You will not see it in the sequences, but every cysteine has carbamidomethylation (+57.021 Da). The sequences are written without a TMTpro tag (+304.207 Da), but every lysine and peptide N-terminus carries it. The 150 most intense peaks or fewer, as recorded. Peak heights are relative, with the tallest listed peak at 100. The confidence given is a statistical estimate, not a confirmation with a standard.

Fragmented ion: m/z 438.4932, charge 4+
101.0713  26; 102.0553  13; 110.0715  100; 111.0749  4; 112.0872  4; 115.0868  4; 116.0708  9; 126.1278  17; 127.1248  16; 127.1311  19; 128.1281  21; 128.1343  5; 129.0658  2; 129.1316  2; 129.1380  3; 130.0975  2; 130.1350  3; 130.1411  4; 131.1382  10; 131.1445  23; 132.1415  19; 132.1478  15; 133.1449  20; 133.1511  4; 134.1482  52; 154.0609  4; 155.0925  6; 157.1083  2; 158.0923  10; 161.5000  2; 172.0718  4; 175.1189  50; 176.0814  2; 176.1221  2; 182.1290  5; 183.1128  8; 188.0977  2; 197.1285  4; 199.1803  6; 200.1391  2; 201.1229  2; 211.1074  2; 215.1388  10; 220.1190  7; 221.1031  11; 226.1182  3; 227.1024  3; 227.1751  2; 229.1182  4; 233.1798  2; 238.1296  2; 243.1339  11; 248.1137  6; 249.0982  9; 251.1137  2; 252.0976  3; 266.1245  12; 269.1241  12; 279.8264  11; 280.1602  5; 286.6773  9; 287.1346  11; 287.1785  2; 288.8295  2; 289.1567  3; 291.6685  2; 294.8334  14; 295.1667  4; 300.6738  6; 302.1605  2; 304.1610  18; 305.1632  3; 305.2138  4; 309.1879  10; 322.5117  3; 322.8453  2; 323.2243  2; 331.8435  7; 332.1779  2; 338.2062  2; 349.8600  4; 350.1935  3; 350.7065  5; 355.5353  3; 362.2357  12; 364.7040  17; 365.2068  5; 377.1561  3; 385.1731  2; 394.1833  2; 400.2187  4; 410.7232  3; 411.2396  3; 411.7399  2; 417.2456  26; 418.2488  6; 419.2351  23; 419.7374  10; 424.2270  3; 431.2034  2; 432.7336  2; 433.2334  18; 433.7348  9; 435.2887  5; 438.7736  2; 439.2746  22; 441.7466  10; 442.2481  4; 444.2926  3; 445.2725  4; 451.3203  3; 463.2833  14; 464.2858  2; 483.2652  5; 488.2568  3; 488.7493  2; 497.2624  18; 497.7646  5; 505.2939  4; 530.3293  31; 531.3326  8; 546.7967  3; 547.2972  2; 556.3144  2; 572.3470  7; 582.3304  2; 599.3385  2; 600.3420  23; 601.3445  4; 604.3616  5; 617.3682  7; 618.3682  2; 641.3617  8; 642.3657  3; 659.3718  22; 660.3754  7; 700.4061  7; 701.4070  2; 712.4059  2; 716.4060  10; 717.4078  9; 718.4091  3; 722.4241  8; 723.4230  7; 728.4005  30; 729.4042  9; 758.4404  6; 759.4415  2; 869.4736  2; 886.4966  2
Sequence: GTHQHQVELIER (99%)
Calculated monoisotopic mass: 1749.9447 Da; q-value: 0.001; Observed mass: 1749.944 Da; Residues the ladder does not order: none
Ions assigned: 175.12: y1 | 304.16: y2 | 417.25: y3 | 530.33: y4 | 659.37: y5 | 758.44: y6 | 886.50: y7 | 362.24: b1 | 463.28: b2 | 600.34: b3 | 300.67: b3(2+) | 728.40: b4 | 364.70: b4(2+) | 433.23: b5(2+) | 289.16: b5(3+) | 497.26: b6(2+) | 331.84: b6(3+) | 546.80: b7(2+) | 483.27: b10(3+) | 157.11: y1-18 | 158.09: y1-17 | 287.13: y2-17 | 400.22: y3-17 | 641.36: y5-18 | 869.47: y7-17 | 445.27: b2-18 | 582.33: b3-18 | 291.67: b3-18(2+) | 424.23: b5-18(2+) | 488.26: b6-18(2+) | 488.75: b6-17(2+) | 435.29: a2 | 572.35: a3 | 700.41: a4 | 199.18: int LI-28 | 201.12: int VE-28 | 211.11: int VE-18 | 215.14: int EL-28 | 227.18: int LI | 229.12: int VE | 238.13: int HQ-28 | 243.13: int EL | 266.12: int HQ | 394.18: int QHQ | 101.07: Q immonium | 102.06: E immonium | 110.07: H immonium | 112.09: R-17 immonium | 305.21: tag ion | 126.13: reporter ion | 127.12: reporter ion | 127.13: reporter ion | 128.13: reporter ion | 128.13: reporter ion | 129.13: reporter ion | 129.14: reporter ion | 130.14: reporter ion | 130.14: reporter ion | 131.14: reporter ion | 131.14: reporter ion | 132.14: reporter ion | 132.15: reporter ion | 133.14: reporter ion | 133.15: reporter ion | 134.15: reporter ion | 111.07: H immonium+i | 176.12: y1+i | 305.16: y2+i | 332.18: b6(3+)+i | 365.21: b4(2+)+i | 418.25: y3+i | 433.73: b5(2+)+i | 464.29: b2+i | 497.76: b6(2+)+i | 531.33: y4+i | 547.30: b7(2+)+i | 601.34: b3+i | 642.37: y5-18+i | 660.38: y5+i | 701.41: a4+i | 729.40: b4+i | 759.44: y6+i

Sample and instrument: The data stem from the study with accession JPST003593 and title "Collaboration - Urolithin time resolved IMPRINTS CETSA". The sample is from Homo sapiens. Experimental condition: strain: HEK293; material: cells; fraction: 2. Peptides were generated by digestion with trypsin. The mass spectrometer used was Q Exactive, with HCD as the fragmentation method.